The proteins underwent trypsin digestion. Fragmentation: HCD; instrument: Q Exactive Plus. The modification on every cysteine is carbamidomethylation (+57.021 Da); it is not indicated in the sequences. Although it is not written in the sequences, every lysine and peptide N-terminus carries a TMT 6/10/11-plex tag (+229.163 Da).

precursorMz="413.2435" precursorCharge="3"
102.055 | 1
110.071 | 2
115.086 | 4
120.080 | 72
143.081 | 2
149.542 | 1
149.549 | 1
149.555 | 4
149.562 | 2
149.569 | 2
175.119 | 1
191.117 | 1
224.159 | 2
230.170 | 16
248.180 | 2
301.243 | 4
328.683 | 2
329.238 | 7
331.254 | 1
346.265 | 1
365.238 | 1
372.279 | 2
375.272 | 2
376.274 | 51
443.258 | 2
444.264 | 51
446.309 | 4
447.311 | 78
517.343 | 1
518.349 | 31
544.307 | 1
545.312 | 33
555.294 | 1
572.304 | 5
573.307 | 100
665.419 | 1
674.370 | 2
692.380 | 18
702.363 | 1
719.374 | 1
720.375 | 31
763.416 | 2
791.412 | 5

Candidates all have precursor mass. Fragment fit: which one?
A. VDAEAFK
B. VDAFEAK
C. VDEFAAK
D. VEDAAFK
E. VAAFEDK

(C)
How many b and y ions does each candidate match? 3 for A, 6 for B, 10 for C, 4 for D and 2 for E.

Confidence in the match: 99%
Fragment annotation: immonium E 102.055; AA-CO internal 115.086; immonium F 120.080; AA internal 143.081; y2²⁺ 224.159; whole tag 230.170; a1 301.243; b1 329.238; y1 376.274; b2 444.264; y2 447.311; y3 518.349; a3 545.312; b3-H2O 555.294; b3 573.307; y4 665.419; a4 692.380; b4-H2O 702.363; b4 720.375; a5 763.416; b5 791.412